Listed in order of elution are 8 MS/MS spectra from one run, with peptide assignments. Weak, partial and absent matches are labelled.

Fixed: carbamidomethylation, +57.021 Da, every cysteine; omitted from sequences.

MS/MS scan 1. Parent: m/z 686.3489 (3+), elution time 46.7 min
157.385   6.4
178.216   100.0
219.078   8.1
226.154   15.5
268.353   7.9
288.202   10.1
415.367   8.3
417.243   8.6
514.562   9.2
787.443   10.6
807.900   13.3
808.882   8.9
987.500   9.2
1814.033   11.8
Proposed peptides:
1) MSPKPELTEEQK(+114.04)QEIR | 85%
Bond coverage: 4 of 15; Protein: Centrin-2 (CETN2, P41208); Position in protein: 19-34; Measured neutral mass: 2056.025 Da; Stretches of unproven order: M1-S2, P3-Q11, K12-Q13, I15-R16
Assigned peaks:
219.078,b2
288.202,y2
417.243,y3
787.443,y5

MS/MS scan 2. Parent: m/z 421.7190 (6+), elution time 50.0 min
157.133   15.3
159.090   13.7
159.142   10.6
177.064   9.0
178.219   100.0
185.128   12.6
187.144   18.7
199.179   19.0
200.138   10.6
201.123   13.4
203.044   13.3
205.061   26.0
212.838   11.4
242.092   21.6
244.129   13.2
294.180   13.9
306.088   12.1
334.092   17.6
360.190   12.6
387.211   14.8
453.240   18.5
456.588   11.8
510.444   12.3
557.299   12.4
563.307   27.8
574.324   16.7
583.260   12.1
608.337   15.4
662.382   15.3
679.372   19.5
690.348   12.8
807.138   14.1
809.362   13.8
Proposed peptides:
1) LALK(+114.04)YHPDKNPDNPEAADKFK | 60%
2) LALKYHPDK(+114.04)NPDNPEAADKFK | 30%
These differ only in where the modification sits.
Protein: DnaJ homolog subfamily C member 5 (DNAJC5, Q9H3Z4); Position in protein: 38-58; Measured neutral mass: 2524.270 Da
Assigned peaks (top candidate):
157.133,a2
185.128,b2
294.180,y2
453.240,y8^2+
608.337,y5
679.372,y6

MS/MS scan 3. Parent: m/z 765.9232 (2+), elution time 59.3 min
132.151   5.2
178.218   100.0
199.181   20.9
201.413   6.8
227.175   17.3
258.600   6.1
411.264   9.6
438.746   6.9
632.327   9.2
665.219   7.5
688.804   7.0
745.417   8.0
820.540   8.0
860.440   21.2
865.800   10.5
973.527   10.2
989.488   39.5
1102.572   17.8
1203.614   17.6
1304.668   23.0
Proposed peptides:
1) ILTTIEDLDQK(+114.04)K | 90%
2) ILTTIEDLDQKK(+114.04) | 10%
These differ only in where the modification sits.
Bond coverage: 7 of 11; Protein: Structural maintenance of chromosomes protein 2 (SMC2, O95347); Position in protein: 1015-1026; Measured neutral mass: 1529.832 Da; Stretches of unproven order: D9-K12
Assigned peaks (top candidate):
199.181,a2
227.175,b2
411.264,b4-18
632.327,y4
745.417,y5
860.440,y6
989.488,y7
1102.572,y8
1203.614,y9
1304.668,y10

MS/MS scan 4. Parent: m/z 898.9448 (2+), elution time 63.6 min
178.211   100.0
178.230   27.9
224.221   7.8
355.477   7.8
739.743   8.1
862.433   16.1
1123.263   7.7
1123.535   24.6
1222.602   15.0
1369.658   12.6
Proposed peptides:
1) ALDQFVNFSEQK(+114.04)EK | 80%
2) ALDQFVNFSEQKEK(+114.04) | 10%
These differ only in where the modification sits.
Protein: Structural maintenance of chromosomes protein 3 (SMC3, Q9UQE7); Position in protein: 986-999; Measured neutral mass: 1795.875 Da
Assigned peaks (top candidate):
862.433,y6
1123.535,y8
1222.602,y9
1369.658,y10

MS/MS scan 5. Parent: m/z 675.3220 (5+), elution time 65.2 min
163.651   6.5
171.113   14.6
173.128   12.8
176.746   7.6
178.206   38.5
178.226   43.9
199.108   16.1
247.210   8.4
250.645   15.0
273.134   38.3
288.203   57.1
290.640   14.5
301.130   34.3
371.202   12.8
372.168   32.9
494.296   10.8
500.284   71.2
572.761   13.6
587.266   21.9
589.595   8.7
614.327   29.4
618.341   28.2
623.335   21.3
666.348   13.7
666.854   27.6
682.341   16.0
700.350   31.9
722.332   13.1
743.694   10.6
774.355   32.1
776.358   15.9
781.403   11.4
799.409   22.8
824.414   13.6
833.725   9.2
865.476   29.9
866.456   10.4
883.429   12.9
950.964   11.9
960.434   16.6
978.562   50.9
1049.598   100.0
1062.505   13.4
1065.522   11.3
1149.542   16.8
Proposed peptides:
1) TPSSDVLVFDYTKHPSK(+114.04)PDPSGECNPDLR | 50%
2) TPSSDVLVFDYTK(+114.04)HPSKPDPSGECNPDLR | 35%
These differ only in where the modification sits.
Protein: Histone-binding protein RBBP4 (RBBP4, Q09028); Position in protein: 144-172; Measured neutral mass: 3371.574 Da
Assigned peaks (top candidate):
171.113,a2
199.108,b2
250.645,y4^2+
288.203,y2
500.284,y4
572.761,y10^2+
587.266,b6
614.327,y5
682.341,b7-18
700.350,b7
743.694,b19^3+
774.355,y6
781.403,b8-18
799.409,b8
960.434,y8

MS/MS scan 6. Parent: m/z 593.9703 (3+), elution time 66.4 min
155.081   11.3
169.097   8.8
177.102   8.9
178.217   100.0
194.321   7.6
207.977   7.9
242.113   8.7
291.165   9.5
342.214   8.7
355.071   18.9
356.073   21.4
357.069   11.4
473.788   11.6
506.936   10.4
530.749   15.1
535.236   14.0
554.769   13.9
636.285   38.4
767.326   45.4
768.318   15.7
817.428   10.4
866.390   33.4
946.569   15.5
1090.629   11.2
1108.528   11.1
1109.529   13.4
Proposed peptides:
1) FGPALSVK(+114.04)VMTDESGK | 90%
Bond coverage: 6 of 15; Measured neutral mass: 1778.889 Da; Stretches of unproven order: F1-V7, D12-E13, S14-K16
Assigned peaks:
177.102,a2
291.165,y3
535.236,y5
554.769,y9^2+
636.285,y6
767.326,y7
866.390,y8
1108.528,y9
1109.529,y9 M+1

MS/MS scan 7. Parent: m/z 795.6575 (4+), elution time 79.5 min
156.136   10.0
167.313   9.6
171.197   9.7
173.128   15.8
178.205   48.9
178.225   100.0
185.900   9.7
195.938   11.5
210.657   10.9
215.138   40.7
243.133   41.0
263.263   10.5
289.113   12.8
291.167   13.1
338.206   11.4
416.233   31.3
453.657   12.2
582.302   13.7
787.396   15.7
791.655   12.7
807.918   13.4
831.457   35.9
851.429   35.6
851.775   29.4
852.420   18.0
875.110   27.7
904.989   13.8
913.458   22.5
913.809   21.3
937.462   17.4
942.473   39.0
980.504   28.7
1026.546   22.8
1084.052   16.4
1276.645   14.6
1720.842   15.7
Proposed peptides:
1) ELISNASDALDK(+114.04)IRYESLTDPSKLDSGK | 60%
Measured neutral mass: 3178.601 Da
Assigned peaks:
215.138,a2
243.133,b2
291.167,y3
338.206,b3-18
416.233,y8^2+
831.457,y8
851.429,y22^3+
875.110,y23^3+
1276.645,y22^2+

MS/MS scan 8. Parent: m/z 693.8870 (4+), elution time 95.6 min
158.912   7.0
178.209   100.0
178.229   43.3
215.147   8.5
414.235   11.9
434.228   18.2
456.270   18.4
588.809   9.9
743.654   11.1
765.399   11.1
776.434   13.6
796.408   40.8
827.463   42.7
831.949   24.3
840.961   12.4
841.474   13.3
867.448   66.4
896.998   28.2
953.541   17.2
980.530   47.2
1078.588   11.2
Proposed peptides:
1) RWLPAGDALLQM(+15.99)ITIHLPSPVTAQK | 90%
Bond coverage: 6 of 24; Protein: Elongation factor 2 (EEF2, P13639); Position in protein: 342-366; Measured neutral mass: 2771.519 Da; Stretches of unproven order: R1-L3, P4-D7, L10-Q11, M12-L17, P18-K25
Assigned peaks:
414.235,y8^2+
434.228,b8^2+
456.270,b3
776.434,y14^2+
796.408,b7
827.463,y8
831.949,y15-17^2+
867.448,b8
896.998,y16^2+
953.541,y17^2+
980.530,b9

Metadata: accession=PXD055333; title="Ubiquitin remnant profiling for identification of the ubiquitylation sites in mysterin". Organism(s): Homo sapiens. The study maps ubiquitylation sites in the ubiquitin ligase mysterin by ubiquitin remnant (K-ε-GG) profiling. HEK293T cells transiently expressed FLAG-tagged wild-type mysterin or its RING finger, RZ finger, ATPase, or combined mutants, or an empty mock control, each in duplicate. The sample: strain: HEK293T; material: cells; genotype: mysterin RZ finger mutant (H4509A) overexpression; extract: K-ε-GG ubiquitin remnant peptide enrichment. Cleavage enzyme: trypsin. Instrument and fragmentation method: Orbitrap Fusion Lumos, HCD.